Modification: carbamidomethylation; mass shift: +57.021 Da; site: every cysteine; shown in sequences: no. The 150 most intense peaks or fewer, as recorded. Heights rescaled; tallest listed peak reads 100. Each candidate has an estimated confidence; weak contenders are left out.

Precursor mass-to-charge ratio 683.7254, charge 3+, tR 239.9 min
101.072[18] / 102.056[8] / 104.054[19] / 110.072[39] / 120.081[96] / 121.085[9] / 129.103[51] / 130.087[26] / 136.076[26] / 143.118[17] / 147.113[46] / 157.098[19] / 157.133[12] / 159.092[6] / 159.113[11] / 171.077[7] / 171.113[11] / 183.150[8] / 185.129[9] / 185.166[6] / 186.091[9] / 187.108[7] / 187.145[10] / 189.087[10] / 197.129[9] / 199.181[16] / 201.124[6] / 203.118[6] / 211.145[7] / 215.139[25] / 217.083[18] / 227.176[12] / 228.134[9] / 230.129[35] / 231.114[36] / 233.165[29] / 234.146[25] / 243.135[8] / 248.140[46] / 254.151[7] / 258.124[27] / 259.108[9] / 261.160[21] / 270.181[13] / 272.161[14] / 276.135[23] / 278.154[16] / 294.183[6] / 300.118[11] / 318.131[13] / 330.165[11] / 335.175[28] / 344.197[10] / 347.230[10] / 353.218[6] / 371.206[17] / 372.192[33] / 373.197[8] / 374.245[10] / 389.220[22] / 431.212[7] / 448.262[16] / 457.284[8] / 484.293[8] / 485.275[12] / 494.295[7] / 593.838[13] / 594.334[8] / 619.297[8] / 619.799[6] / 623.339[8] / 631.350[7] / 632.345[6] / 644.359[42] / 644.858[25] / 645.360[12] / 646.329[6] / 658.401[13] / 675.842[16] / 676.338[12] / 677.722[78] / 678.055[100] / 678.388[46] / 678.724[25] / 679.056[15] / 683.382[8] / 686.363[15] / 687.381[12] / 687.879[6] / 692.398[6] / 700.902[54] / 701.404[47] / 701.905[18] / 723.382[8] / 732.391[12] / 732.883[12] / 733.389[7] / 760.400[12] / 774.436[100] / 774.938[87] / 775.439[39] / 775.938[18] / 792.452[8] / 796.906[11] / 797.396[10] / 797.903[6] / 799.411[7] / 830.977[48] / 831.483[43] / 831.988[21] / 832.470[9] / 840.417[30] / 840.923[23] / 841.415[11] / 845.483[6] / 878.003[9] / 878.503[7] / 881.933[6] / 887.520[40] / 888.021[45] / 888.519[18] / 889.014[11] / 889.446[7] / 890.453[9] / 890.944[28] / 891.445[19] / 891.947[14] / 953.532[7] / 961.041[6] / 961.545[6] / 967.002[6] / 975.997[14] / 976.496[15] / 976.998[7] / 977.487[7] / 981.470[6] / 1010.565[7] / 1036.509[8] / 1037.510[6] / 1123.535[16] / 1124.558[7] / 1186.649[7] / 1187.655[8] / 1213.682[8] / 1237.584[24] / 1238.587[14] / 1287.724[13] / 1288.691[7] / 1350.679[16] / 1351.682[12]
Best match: QFLLFLTGSDRIPILGMK, 99%
Calculated mass: 2048.1493 Da
Backbone bonds with an ion: 11 of 17
Taxon: Homo sapiens
Residues the ladder does not order: Q1-F2, G8-I12, P13-I14
Assigned peaks:
| m/z | ion |
|---|---|
| 101.07 | a1 |
| 104.05 | immonium M |
| 120.08 | immonium F |
| 121.09 | immonium F 13C |
| 129.10 | y1-H2O |
| 130.09 | y1-NH3 |
| 143.12 | LG-CO internal |
| 147.11 | y1 |
| 171.11 | LG internal |
| 183.15 | IP-CO internal |
| 187.15 | LT-CO internal |
| 197.13 | LT-H2O internal |
| 199.18 | LL-CO internal |
| 211.15 | IP internal |
| 215.14 | LT internal |
| 227.18 | LL internal |
| 233.17 | FL-CO internal |
| 248.14 | a2 |
| 254.15 | LTG-H2O internal |
| 258.12 | b2-H2O |
| 259.11 | b2-NH3 |
| 261.16 | FL internal |
| 272.16 | LTG internal |
| 276.14 | b2 |
| 278.15 | y2 |
| 335.18 | y3 |
| 371.21 | b3-H2O |
| 372.19 | b3-NH3 |
| 373.20 | b3-NH3 13C |
| 374.25 | FLL internal |
| 389.22 | b3 |
| 448.26 | y4 |
| 484.29 | b4-H2O |
| 485.28 | b4-NH3 |
| 593.84 | y11(2+) |
| 594.33 | y11(2+) 13C |
| 632.35 | b5-NH3 |
| 644.36 | y12(2+) |
| 644.86 | y12(2+) 13C |
| 645.36 | y12(2+) 13C2 |
| 658.40 | y6 |
| 677.72 | precursor-H2O(3+) |
| 678.06 | precursor-H2O(3+) 13C |
| 678.39 | precursor-H2O(3+) 13C2 |
| 678.72 | precursor-H2O(3+) 13C3 |
| 687.38 | b12-H2O(2+) |
| 687.88 | b12-H2O(2+) 13C |
| 700.90 | y13(2+) |
| 701.40 | y13(2+) 13C |
| 701.91 | y13(2+) 13C2 |
| 774.44 | y14(2+) |
| 774.94 | y14(2+) 13C |
| 775.44 | y14(2+) 13C2 |
| 775.94 | y14(2+) 13C3 |
| 792.45 | b14-H2O(2+) |
| 830.98 | y15(2+) |
| 831.48 | y15(2+) 13C |
| 831.99 | y15(2+) 13C2 |
| 878.00 | b16-NH3(2+) |
| 878.50 | b16-NH3(2+) 13C |
| 887.52 | y16(2+) |
| 888.02 | y16(2+) 13C |
| 888.52 | y16(2+) 13C2 |
| 889.01 | y16(2+) 13C3 |
| 1287.72 | y12 |

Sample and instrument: The sample under study is from Homo sapiens. Experimental condition: material: cells; extract: HLA class I bound peptides (immunoprecipitation); fraction: SCX fraction 3. Peptides were fragmented with HCD.